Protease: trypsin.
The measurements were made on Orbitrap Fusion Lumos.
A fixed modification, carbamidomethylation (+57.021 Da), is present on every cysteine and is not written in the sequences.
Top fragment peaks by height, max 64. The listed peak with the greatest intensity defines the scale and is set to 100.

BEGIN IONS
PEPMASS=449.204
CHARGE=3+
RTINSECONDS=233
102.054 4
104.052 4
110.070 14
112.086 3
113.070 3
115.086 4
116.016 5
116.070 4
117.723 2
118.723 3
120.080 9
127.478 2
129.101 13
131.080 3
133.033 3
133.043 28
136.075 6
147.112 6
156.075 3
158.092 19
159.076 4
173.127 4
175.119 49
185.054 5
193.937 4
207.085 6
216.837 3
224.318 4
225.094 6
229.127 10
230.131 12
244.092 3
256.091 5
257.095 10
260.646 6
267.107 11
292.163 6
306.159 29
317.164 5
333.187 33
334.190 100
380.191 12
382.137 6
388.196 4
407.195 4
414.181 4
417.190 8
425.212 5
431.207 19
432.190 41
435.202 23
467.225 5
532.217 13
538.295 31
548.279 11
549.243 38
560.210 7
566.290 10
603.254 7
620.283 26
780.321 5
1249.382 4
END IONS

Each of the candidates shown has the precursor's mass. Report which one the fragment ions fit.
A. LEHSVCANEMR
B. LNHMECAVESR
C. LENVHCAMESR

Pick A, LEHSVCANEMR.

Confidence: 99%
Annotation: [(175.119, "y1"), (306.159, "y2"), (435.202, "y3"), (549.243, "y4"), (620.283, "y5"), (780.321, "y6"), (380.191, "b3"), (467.225, "b4"), (566.290, "b5"), (158.092, "y1-NH3"), (417.190, "y3-H2O"), (532.217, "y4-NH3"), (603.254, "y5-NH3"), (548.279, "b5-H2O"), (538.295, "a5"), (102.054, "imm(E)"), (104.052, "imm(M)"), (110.070, "imm(H)"), (112.086, "imm(R-NH3)"), (133.043, "imm(C(cam))")]